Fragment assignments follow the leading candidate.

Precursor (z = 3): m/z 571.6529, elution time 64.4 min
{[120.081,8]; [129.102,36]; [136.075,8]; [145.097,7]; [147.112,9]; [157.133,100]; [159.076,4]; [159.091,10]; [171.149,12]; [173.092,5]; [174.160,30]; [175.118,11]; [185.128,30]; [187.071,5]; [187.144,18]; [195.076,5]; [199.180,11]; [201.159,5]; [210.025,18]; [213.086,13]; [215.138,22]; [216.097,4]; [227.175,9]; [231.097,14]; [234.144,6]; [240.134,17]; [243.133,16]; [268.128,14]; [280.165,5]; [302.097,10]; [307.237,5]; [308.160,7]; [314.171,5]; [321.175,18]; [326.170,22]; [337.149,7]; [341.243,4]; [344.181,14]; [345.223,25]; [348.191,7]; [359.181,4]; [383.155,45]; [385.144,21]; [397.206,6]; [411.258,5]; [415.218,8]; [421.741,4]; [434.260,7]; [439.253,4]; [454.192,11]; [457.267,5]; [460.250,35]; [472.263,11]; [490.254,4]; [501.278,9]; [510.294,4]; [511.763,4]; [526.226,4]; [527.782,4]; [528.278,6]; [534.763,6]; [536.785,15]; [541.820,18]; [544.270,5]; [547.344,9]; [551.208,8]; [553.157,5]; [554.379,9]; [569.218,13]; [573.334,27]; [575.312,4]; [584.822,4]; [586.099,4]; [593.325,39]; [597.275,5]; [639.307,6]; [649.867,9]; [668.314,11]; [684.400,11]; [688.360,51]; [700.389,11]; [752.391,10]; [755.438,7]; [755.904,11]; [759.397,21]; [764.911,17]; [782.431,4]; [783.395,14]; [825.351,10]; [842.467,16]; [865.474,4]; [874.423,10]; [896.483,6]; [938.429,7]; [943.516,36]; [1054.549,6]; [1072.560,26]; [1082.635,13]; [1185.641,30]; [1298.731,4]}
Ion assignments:
147.112 y1 +K
234.144 y2 +S
321.175 y3 +S
434.260 y4 +I
547.344 y5 +L
684.400 y6 +H
755.438 y7 +A
842.467 y8 +S
421.741 y8 2+
943.516 y9 +T
472.263 y9 2+
1072.560 y10 +E
536.785 y10 2+
1185.641 y11 +L
593.325 y11 2+
1298.731 y12 +I
649.867 y12 2+
700.389 y13 2+ +T
764.911 y14 2+ +E
185.128 b2 +AI
314.171 b3 +E
415.218 b4 +T
129.102 y1-H2O
1054.549 y10-H2O
527.782 y10-H2O 2+
755.904 y14-H2O 2+
397.206 b4-H2O
510.294 b5-H2O
157.133 a2
326.170 internal-IET-H2O
344.181 internal-IET
457.267 internal-IETI
Peptide candidates:
* AIETILETSAHLISSK 99%
Modified residues: none | Chemical formula: C75H129N19O26 | Calculated mass: 1711.9356 Da | Precursor mass error: +0.7 ppm | Matched intensity: 41% | Bond coverage: 14 of 15 | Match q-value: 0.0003 | Source protein: ATP phosphoribosyltransferase (HIS1, P46586) | Protein's organism: Candida albicans | Measured neutral mass: 1711.937 Da | Order not fixed by the main ion series: A1-I2

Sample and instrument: Organism of origin: Candida albicans. Sample conditions: strain: SC5314; material: biofilm-derived extracellular vesicles; medium: RPMI 1640 with HEPES; time: 48 h biofilm growth. The digestion used trypsin. Instrument: Q Exactive HF.